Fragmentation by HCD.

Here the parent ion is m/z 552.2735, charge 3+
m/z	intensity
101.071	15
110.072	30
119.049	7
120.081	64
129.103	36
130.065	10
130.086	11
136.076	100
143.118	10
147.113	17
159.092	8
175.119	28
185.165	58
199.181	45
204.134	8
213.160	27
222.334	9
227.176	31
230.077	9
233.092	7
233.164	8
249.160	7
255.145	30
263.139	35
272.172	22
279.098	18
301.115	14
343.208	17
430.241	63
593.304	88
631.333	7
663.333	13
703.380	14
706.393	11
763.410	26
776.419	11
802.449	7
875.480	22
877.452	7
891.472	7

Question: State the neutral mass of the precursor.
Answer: Mass (neutral) 1653.799 Da, computed as (m/z − 1.00728) × 3.

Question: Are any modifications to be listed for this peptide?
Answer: No modification to report.

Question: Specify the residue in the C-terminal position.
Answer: The residue is arginine (R).

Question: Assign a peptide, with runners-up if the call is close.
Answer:
* VIYDASDQGLYSAPR (prob. 99%)

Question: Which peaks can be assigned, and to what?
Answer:
136.08  immonium Y
593.30  y5
430.24  y4
185.17  a2
255.15  y2-NH3
175.12  y1
213.16  b2
763.41  y7
272.17  y2
279.10  int. YD
343.21  y3
101.07  immonium Q
301.12  int. DQG
706.39  y6
891.47  y8

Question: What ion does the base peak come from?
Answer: Peak at m/z 136.076, assigned immonium Y: the immonium ion of tyrosine.

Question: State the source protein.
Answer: 3-mercaptopyruvate sulfurtransferase (MPST, P25325), residues 98 to 112.

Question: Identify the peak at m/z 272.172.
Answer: For m/z 272.172, the assignment is y2: the last 2 residues (PR), charge 1+.

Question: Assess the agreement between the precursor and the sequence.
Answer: -0.7 ppm, based on a calculated m/z of 552.2739.